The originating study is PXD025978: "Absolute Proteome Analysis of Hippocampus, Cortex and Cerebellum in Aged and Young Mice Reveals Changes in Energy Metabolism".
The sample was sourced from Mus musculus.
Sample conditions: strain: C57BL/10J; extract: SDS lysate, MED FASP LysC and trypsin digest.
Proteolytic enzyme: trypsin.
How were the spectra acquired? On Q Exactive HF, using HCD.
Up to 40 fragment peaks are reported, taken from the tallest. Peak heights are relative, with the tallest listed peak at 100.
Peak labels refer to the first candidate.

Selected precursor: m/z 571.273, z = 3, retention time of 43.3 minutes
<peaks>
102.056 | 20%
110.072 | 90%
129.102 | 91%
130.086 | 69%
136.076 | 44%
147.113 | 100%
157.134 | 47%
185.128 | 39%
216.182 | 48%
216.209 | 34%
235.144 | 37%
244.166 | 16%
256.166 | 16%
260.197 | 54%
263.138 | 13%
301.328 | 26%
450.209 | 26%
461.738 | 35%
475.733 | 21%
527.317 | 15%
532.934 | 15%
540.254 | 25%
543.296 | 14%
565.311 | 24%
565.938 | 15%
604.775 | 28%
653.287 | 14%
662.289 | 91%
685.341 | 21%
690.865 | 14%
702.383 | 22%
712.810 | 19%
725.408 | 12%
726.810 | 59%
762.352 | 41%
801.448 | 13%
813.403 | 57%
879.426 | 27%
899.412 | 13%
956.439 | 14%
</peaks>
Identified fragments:
102.056 immonium E
110.072 immonium H
129.102 y1-H2O
130.086 y1-NH3
147.113 y1
260.197 y2
450.209 y7^2
475.733 b8^2
532.934 y13^3
540.254 b9^2
604.775 b10^2
653.287 b11-H2O^2
662.289 b11^2
685.341 b5
726.810 b12^2
762.352 y6
813.403 b7
899.412 y7
956.439 y8
Sequence: DRWINAGHEEDELK, firm
Theoretical neutral mass: 1710.7962 Da
Backbone bonds with an ion: 10 of 13
Protein's organism: Mus musculus
Residues the ladder does not order: R2-N5